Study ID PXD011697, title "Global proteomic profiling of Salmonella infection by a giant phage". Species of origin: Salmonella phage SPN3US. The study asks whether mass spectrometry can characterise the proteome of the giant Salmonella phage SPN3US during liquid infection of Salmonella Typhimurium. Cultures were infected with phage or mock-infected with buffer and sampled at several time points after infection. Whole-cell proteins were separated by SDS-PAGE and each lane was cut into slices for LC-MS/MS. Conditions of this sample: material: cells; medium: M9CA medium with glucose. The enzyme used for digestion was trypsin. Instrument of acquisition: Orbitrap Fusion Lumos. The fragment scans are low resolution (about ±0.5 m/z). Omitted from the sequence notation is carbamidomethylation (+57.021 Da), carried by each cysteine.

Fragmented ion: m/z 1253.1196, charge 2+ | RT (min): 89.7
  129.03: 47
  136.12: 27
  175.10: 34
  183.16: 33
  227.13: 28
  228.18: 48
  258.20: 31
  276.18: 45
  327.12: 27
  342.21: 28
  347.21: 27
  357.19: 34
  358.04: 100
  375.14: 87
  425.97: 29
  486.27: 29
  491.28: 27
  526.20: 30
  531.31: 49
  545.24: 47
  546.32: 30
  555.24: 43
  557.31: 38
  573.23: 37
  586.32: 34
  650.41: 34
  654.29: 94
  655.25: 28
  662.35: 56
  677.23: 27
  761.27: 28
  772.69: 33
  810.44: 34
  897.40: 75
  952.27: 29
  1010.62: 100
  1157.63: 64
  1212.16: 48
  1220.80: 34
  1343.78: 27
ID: QVM(ox)QSWADAEWFLSRPPLAEK
Estimated confidence: 99%
Modifications: oxidation on M3
Molecular formula: C114H169N29O33S
Bonds covered: 11 of 20
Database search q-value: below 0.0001
Residues the ladder does not order: Q1-V2, Q4-D8, A9-E10, P17-A19, E20-K21
Identified fragments: y1-H2O 129.03 | b2 228.18 | y2 276.18 | y3 or a3 347.21 | b3-H2O 357.19 | b3-NH3 358.04 | b3 375.14 | b4-NH3 486.27 | y5 557.31 | b5-NH3 573.23 | y6 654.29 | y6 isotope 655.25 | y13²⁺ 772.69 | y7 810.44 | y8 897.40 | y9 1010.62 | y10 1157.63 | y11 1343.78